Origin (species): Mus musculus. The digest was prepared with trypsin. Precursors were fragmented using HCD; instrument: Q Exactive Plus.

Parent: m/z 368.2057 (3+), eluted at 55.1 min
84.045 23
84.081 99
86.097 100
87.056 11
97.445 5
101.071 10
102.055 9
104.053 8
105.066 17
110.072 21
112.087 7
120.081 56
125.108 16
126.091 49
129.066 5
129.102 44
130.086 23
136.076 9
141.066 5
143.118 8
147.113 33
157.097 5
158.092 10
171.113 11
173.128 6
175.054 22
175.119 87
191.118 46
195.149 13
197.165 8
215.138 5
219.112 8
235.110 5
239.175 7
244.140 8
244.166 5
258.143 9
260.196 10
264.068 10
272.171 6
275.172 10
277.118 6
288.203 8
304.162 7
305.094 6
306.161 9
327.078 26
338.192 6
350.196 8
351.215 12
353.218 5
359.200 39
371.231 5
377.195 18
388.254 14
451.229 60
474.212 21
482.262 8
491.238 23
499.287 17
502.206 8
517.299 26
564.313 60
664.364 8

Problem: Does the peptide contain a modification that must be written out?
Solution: The answer is no.

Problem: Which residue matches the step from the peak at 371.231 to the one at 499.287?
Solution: Gap: 128.056 | Match: glutamine (Q) | Residue mass: 128.059

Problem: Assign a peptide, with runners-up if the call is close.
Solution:
- KLEQLNAMR	99%

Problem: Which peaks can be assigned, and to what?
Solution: 86.097 -> L/I immonium | 84.081 -> K-17 immonium | 175.119 -> y1 | 84.045 -> E-18 immonium | 491.238 -> y4 | 474.212 -> y4-17 | 377.195 -> y3 | 499.287 -> b4 | 87.056 -> N immonium | 158.092 -> y1-17 | 101.071 -> Q immonium | 102.055 -> E immonium | 306.161 -> y2 | 482.262 -> b4-17 | 104.053 -> M immonium | 112.087 -> R-17 immonium | 353.218 -> b3-18 | 371.231 -> b3

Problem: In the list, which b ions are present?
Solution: b3 and b4.

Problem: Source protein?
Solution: Protein unc-13 homolog A (Unc13a, Q4KUS2), residues 144 to 152.